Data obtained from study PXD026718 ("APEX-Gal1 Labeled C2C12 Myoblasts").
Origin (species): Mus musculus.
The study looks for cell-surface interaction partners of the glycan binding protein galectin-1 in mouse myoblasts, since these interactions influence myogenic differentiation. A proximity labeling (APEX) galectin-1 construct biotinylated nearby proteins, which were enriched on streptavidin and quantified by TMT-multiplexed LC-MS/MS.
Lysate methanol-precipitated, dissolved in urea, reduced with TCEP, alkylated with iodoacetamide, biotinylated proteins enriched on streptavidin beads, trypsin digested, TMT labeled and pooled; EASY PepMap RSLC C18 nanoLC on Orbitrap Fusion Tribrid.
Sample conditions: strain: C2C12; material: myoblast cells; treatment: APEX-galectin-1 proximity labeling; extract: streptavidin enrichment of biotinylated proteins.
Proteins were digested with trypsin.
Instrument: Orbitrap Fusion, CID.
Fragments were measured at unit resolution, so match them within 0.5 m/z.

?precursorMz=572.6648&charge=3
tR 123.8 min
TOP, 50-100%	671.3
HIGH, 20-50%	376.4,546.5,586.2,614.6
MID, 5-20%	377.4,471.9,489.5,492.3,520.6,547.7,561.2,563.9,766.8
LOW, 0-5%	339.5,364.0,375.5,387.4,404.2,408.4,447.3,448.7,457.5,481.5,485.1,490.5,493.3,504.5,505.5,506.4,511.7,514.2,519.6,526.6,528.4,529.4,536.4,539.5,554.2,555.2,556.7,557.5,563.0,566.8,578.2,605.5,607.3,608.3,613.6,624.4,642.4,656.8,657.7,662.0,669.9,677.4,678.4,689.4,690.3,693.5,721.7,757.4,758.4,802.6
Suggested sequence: K(tmt)YFLEEMGIK(tmt) (25%) or (tmt)-KYFLEEMGIK(tmt) (20%)
Explained peaks for the first candidate:
* 376.4 = y1
* 377.4 = y1 M+1
* 489.5 = y2
* 490.5 = y2 M+1
* 520.6 = b6++
* 546.5 = y3
* 586.2 = b7++
* 614.6 = b8++
* 671.3 = b9++
* 677.4 = y4
* 678.4 = y4 M+1